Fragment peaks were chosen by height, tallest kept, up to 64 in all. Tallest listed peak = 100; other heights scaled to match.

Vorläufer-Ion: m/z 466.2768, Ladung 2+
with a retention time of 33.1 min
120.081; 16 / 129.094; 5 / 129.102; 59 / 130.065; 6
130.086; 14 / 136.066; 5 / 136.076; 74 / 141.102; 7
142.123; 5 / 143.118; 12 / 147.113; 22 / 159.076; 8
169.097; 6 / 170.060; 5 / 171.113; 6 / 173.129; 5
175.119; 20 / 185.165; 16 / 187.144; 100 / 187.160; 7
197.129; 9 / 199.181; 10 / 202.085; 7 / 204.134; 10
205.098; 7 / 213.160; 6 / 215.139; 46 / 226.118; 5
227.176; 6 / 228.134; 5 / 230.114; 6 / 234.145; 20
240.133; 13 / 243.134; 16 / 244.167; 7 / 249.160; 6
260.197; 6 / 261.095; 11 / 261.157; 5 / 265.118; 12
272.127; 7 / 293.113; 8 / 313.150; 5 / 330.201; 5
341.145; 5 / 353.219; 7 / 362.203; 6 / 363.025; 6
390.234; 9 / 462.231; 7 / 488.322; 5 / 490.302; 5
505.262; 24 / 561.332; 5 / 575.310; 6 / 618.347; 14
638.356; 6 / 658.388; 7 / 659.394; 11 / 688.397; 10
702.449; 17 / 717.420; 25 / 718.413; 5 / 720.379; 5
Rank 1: TIVIN(+0.98)GVSK
Confidence in the match: 0.99
Molecular formula: C41H74N10O14 | Calculated monoisotopic mass: 930.5386 Da | Intensity explained: 42% | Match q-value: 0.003 | Order taken from the database: T1-I2, G6-V7
Ion assignments:
120.081; 16 none / 129.094; 5 none / 129.102; 59 y1-H2O / 130.065; 6 none
130.086; 14 y1-NH3 / 136.066; 5 none / 136.076; 74 none / 141.102; 7 none
142.123; 5 none / 143.118; 12 none / 147.113; 22 y1 / 159.076; 8 none
169.097; 6 none / 170.060; 5 none / 171.113; 6 none / 173.129; 5 none
175.119; 20 none / 185.165; 16 none / 187.144; 100 a2 / 187.160; 7 none
197.129; 9 b2-H2O / 199.181; 10 none / 202.085; 7 none / 204.134; 10 none
205.098; 7 none / 213.160; 6 none / 215.139; 46 b2 / 226.118; 5 none
227.176; 6 none / 228.134; 5 none / 230.114; 6 none / 234.145; 20 y2
240.133; 13 none / 243.134; 16 none / 244.167; 7 none / 249.160; 6 none
260.197; 6 none / 261.095; 11 none / 261.157; 5 none / 265.118; 12 none
272.127; 7 int. N(+0.98)GV / 293.113; 8 none / 313.150; 5 none / 330.201; 5 none
341.145; 5 none / 353.219; 7 none / 362.203; 6 none / 363.025; 6 none
390.234; 9 y4 / 462.231; 7 none / 488.322; 5 none / 490.302; 5 none
505.262; 24 y5 / 561.332; 5 none / 575.310; 6 none / 618.347; 14 y6
638.356; 6 none / 658.388; 7 none / 659.394; 11 none / 688.397; 10 none
702.449; 17 none / 717.420; 25 y7 / 718.413; 5 none / 720.379; 5 none

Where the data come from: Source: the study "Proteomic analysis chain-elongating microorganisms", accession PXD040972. Sample details: organism: Clostridium kluyveri-dominated enrichment culture; material: cell pellet; medium: mineral medium. Digestion: trypsin. Measured on Q Exactive (HCD).